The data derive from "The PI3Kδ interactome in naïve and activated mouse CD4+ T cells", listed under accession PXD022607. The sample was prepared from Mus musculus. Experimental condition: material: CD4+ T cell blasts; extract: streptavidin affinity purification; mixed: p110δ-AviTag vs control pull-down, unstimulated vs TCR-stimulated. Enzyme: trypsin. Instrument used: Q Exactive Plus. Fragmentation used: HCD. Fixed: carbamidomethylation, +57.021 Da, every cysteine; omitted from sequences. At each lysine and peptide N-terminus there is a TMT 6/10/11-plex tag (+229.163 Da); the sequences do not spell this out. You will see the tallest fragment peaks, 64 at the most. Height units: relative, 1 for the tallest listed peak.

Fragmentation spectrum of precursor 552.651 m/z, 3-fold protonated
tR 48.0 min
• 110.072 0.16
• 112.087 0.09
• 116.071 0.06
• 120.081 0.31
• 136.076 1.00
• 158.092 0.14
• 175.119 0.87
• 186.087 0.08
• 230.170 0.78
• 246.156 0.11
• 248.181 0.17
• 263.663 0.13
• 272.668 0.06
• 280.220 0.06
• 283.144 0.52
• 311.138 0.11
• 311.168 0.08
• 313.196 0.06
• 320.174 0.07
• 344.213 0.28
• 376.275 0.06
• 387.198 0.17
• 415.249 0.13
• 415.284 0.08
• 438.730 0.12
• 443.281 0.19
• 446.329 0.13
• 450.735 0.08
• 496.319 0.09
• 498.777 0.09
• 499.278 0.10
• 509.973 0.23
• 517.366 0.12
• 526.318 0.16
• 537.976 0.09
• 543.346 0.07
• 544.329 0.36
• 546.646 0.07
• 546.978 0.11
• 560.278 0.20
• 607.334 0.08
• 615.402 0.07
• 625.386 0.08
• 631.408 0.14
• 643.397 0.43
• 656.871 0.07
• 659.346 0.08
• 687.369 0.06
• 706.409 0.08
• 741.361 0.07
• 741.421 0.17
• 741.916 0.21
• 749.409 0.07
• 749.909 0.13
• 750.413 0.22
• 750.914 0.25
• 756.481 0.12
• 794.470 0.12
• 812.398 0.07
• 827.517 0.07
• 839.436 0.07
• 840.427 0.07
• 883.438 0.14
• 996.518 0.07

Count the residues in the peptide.
Number of residues: 13.

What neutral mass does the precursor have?
Multiplying (m/z − 1.00728) by 3 gives a neutral mass of 1654.931 Da.

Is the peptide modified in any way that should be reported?
No reportable modification.

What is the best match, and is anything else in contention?
NVTVLAATNRPDR (99%)

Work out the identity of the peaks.
175.12 y(1); 230.17 tag ion; 643.40 b(4); 544.33 b(3); 344.21 b(1); 741.92 b(12)^2 13C; 443.28 b(2); 387.20 y(3); 741.42 b(12)^2; 526.32 b(3)-H2O; 158.09 y(1)-NH3; 883.44 y(8)-NH3; 756.48 b(5); 546.98 prec-NH3^3; 112.09 immonium R-NH3; 625.39 b(4)-H2O; 415.28 a(2); 450.74 y(8)^2; 607.33 y(11)^2; 615.40 a(4); 656.87 y(12)^2; 812.40 y(7)-NH3; 546.65 prec-H2O^3; 827.52 b(6); 741.36 y(6)-NH3; 996.52 y(9)-NH3

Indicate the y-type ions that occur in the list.
y1, y3, y8, y11 and y12.